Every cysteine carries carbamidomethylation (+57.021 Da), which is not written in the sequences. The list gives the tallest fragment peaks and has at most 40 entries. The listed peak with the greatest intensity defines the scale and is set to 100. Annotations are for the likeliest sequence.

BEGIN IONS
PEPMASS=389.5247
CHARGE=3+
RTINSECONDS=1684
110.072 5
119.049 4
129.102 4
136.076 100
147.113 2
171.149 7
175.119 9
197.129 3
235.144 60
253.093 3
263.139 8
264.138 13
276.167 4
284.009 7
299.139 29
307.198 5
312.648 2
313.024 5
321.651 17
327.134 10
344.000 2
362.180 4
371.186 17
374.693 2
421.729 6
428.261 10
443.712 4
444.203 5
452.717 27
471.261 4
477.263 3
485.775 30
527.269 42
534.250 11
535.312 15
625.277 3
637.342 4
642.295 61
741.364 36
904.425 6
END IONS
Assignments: 175.12 is y1; 276.17 is y2; 527.27 is y4; 264.14 is y4++; 642.30 is y5; 321.65 is y5++; 741.36 is y6; 371.19 is y6++; 904.43 is y7; 452.72 is y7++; 534.25 is y8++; 263.14 is b2; 312.65 is y5-H2O++; 362.18 is y6-H2O++; 443.71 is y7-H2O++; 444.20 is y7-NH3++; 235.14 is a2; 253.09 is DH internal; 299.14 is YY-CO internal; 327.13 is YY internal; 110.07 is immonium H; 136.08 is immonium Y
Candidate: VYYVDHNTR - moderate, 70%; or VYYVN(+0.98)HNTR - very low, 20%

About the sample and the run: Sample species: Homo sapiens. Digestion enzyme: trypsin. Fragmented using HCD.